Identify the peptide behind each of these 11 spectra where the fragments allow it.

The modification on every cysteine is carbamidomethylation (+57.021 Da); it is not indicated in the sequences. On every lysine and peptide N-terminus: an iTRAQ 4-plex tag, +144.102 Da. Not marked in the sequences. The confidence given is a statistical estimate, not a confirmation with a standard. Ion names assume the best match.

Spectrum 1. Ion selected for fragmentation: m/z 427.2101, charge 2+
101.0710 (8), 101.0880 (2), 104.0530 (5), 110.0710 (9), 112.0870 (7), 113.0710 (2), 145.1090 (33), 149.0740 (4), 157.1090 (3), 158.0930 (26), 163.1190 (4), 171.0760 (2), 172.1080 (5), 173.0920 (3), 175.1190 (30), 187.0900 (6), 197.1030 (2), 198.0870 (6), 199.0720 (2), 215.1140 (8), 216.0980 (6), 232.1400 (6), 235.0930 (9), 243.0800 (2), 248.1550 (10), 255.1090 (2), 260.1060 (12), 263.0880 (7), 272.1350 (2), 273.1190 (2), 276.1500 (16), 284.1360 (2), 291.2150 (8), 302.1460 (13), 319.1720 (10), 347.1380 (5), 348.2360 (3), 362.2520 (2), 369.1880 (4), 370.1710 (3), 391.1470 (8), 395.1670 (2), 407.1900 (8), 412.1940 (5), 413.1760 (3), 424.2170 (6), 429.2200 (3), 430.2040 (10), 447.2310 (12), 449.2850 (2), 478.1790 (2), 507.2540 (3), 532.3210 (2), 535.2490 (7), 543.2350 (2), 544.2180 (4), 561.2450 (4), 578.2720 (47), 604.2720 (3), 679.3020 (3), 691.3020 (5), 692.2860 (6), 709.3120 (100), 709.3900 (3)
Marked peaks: -
Call: no reliable match

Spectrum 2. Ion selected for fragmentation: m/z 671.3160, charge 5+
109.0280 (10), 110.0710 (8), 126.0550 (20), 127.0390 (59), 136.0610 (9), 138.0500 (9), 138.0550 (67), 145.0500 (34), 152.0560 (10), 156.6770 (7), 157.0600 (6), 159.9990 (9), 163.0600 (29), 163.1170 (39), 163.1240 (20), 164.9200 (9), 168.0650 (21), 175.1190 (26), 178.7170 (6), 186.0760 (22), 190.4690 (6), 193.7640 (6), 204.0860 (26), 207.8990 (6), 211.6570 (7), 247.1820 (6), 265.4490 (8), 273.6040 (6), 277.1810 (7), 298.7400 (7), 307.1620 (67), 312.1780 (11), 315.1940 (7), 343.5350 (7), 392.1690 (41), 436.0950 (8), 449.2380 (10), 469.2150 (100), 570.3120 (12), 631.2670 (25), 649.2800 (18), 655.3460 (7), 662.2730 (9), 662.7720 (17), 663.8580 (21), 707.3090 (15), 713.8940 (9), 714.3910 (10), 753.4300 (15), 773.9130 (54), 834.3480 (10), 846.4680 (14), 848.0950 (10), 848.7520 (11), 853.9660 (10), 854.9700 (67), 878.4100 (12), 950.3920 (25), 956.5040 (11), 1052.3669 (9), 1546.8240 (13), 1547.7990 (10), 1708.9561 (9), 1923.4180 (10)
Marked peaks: -
Call: not identified

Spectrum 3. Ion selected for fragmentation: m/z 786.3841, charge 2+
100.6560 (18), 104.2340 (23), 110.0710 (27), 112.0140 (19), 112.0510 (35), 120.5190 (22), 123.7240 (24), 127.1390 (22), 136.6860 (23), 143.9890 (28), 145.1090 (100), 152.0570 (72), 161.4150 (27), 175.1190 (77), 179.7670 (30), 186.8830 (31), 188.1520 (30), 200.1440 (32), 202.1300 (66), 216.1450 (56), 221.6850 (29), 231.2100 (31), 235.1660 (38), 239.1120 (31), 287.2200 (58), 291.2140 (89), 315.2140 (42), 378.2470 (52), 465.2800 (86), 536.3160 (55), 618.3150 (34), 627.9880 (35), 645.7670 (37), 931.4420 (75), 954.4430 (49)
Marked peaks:
- 291.2140: y(1)
- 378.2470: y(2)
- 465.2800: y(3)
- 536.3160: y(4)
- 954.4430: y(8)
- 216.1450: b(1)
- 315.2140: b(2)
- 618.3150: b(5)
- 188.1520: a(1)
- 287.2200: a(2)
- 145.1090: whole tag
Call: AVSTDSESDASSK [95%]

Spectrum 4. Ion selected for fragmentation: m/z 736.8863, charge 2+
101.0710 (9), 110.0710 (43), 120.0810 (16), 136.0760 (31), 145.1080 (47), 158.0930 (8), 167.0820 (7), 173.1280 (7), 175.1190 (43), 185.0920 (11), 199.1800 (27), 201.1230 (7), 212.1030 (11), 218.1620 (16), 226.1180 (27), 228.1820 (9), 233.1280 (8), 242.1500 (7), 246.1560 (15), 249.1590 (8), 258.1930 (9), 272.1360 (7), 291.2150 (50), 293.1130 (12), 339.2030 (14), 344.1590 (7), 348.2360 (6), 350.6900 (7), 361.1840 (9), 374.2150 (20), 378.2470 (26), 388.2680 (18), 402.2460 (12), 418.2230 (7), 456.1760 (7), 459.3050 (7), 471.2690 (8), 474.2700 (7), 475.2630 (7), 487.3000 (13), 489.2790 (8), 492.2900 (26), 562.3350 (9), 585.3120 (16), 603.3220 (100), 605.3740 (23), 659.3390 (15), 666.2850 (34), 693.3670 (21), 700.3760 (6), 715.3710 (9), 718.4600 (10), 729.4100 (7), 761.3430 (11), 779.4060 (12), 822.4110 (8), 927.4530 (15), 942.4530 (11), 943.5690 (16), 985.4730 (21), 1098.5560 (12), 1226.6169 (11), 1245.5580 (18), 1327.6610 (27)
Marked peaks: -
Call: no reliable match

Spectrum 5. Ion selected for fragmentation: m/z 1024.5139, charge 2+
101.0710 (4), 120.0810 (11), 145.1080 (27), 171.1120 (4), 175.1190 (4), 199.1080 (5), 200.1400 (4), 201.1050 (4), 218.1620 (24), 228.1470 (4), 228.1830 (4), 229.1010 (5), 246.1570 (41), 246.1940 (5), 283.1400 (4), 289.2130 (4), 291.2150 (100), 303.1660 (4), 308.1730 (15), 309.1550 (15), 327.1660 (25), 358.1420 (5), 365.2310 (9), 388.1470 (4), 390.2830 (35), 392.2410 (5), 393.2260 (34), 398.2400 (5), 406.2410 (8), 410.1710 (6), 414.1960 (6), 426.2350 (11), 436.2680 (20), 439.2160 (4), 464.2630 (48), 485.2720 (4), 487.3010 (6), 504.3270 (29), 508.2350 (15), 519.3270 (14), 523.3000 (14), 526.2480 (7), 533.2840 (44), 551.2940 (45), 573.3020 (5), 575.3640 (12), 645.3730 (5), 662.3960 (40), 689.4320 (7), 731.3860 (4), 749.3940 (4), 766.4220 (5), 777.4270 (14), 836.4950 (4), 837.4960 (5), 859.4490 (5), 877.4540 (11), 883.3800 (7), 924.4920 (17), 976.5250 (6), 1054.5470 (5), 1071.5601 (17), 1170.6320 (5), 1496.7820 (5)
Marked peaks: -
Call: unknown

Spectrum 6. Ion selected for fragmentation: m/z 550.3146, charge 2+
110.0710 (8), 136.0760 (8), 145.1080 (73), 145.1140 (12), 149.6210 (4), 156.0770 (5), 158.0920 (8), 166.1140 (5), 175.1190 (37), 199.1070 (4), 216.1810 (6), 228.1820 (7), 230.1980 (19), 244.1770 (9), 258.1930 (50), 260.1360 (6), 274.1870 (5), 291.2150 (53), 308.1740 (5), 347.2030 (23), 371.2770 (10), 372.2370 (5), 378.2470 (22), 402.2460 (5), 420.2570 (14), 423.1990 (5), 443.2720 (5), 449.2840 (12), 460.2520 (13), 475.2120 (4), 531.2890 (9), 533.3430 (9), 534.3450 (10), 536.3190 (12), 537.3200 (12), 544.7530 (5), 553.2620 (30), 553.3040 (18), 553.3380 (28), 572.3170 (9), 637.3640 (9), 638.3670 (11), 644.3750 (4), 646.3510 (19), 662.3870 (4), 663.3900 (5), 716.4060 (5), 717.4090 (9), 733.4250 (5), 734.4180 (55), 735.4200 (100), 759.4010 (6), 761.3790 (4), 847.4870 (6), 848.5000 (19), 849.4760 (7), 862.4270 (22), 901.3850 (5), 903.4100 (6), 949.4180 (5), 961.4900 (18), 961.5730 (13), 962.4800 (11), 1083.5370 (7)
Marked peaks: -
Call: unknown

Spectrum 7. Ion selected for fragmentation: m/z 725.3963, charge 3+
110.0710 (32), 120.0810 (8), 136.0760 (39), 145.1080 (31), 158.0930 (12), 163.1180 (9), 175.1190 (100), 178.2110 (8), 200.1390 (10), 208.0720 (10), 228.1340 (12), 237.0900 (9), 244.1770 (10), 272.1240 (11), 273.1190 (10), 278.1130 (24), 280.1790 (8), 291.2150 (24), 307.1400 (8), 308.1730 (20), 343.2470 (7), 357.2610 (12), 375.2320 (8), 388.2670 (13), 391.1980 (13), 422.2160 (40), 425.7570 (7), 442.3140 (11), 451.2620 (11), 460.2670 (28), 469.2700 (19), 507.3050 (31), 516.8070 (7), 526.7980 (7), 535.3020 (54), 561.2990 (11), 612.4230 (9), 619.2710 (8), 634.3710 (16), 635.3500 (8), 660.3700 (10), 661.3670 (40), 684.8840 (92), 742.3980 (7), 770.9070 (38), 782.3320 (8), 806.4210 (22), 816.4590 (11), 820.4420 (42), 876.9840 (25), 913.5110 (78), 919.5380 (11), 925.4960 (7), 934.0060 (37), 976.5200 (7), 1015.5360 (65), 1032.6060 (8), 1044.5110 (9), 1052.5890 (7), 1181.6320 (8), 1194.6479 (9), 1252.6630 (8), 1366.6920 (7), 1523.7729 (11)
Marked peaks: -
Call: no reliable match

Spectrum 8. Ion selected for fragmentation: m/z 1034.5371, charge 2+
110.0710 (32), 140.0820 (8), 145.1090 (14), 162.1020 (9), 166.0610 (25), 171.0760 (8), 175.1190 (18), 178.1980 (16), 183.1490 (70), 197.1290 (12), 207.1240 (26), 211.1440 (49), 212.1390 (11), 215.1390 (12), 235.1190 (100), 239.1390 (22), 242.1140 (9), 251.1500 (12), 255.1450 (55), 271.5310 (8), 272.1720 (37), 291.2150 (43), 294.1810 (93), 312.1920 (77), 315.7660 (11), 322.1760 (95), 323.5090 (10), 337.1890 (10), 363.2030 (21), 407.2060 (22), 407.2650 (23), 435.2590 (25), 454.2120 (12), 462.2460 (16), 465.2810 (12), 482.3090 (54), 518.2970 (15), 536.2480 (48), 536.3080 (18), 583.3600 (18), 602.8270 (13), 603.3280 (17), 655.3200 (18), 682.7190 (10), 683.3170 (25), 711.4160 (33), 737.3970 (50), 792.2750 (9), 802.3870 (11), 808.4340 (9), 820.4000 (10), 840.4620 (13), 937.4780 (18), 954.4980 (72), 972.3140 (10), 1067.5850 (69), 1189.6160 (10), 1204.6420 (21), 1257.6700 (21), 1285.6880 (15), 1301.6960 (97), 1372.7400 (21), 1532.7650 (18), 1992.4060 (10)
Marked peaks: -
Call: no peptide assigned

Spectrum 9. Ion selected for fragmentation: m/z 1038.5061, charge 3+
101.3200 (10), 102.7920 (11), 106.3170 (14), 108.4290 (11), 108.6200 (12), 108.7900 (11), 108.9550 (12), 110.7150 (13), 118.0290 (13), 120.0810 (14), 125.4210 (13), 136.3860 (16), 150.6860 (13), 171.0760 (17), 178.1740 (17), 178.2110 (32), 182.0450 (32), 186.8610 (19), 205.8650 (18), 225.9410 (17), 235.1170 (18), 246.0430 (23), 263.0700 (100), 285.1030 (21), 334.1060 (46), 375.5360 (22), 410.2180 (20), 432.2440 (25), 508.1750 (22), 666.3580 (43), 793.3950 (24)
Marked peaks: -
Call: none found

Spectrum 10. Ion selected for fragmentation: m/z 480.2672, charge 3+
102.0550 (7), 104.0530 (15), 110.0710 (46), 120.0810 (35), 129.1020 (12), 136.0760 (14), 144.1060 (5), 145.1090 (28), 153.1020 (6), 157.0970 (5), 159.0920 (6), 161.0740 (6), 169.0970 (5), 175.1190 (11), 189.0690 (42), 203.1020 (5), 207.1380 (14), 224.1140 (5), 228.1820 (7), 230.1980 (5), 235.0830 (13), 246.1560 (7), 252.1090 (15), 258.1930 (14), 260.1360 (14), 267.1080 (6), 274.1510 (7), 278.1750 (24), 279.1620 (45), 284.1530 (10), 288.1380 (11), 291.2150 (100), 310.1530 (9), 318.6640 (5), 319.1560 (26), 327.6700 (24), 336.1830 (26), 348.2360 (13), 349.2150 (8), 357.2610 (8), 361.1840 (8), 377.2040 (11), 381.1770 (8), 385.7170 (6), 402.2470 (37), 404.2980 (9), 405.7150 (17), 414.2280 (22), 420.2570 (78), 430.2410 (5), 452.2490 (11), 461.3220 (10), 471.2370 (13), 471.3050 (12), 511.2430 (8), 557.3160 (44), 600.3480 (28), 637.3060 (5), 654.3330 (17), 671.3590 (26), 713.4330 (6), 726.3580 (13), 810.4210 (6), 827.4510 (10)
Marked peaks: -
Call: no confident match

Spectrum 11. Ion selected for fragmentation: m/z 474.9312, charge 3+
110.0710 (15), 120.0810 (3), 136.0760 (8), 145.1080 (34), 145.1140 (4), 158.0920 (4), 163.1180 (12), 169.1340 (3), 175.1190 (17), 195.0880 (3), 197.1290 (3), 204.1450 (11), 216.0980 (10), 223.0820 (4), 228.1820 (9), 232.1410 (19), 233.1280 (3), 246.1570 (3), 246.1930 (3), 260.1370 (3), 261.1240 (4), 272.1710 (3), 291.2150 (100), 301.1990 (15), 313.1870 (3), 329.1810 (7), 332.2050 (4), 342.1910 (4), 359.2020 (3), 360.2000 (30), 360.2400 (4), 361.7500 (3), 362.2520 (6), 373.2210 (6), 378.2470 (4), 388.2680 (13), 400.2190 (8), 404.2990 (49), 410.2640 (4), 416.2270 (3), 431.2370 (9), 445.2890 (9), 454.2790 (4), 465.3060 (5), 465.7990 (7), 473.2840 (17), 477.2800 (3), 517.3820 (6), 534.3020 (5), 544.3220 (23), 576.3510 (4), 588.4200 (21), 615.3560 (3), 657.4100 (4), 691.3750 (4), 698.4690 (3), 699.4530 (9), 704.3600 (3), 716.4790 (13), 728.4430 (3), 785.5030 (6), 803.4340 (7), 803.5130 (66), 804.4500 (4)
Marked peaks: -
Call: unknown

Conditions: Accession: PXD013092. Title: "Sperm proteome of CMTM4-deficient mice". The sample under study is from Mus musculus. Sample details: material: sperm; itraq mix: Cmtm4 knockout and wild type. The peptides come from proteins digested with trypsin. The spectra were recorded on Q Exactive.